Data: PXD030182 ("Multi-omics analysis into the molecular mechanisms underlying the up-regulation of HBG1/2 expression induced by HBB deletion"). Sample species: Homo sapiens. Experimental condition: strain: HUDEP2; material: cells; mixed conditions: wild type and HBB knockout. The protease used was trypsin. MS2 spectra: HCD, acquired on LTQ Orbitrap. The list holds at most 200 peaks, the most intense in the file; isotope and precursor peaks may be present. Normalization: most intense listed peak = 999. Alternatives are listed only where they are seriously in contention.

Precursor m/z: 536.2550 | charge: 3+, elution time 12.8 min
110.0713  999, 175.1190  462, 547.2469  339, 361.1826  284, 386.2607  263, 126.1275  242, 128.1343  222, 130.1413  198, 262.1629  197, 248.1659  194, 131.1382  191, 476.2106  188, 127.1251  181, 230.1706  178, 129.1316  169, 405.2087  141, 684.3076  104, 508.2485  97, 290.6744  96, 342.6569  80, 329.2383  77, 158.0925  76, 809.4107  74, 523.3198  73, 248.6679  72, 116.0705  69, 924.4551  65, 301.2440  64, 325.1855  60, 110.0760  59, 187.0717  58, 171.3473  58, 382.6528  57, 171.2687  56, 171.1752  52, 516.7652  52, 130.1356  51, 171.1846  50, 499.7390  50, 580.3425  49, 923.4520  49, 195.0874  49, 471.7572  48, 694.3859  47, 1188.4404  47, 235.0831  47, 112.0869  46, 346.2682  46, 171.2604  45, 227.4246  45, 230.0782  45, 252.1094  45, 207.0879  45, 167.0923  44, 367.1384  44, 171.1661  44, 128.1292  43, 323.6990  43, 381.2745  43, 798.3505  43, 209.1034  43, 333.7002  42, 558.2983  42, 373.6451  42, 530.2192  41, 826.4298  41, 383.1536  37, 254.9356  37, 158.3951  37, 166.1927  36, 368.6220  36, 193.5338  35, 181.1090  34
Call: [TMT6plex]-VGHGNDNHADADR - 99%
Mass error: -0.9 ppm; Backbone bonds with an ion: 11 of 12; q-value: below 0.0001; Source protein: Phosphatidylinositol-3-phosphate phosphatase MTMR1 (MTMR1, Q13613); Species: Homo sapiens; Order taken from the database: A11-D12
What each peak is:
110.0713 H immonium
175.1190 y1
547.2469 y5
361.1826 y3
386.2607 b2
126.1275 reporter
128.1343 reporter
130.1413 reporter
262.1629 b3^2
131.1382 reporter
476.2106 y4
127.1251 reporter
230.1706 tag ion
129.1316 reporter
405.2087 b6^2
684.3076 y6
290.6744 b4^2
342.6569 y6^2
329.2383 b1
158.0925 y1-17
809.4107 b6
523.3198 b3
301.2440 a1
187.0717 internal-AD
130.1356 reporter
580.3425 b4
923.4520 b7
195.0874 internal-GH
694.3859 b5
112.0869 R-17 immonium
230.0782 internal-ND
252.1094 internal-NH
167.0923 internal-GH-28
367.1384 internal-DNH
128.1292 reporter
798.3505 y7
209.1034 internal-HA
530.2192 y5-17
181.1090 internal-HA-28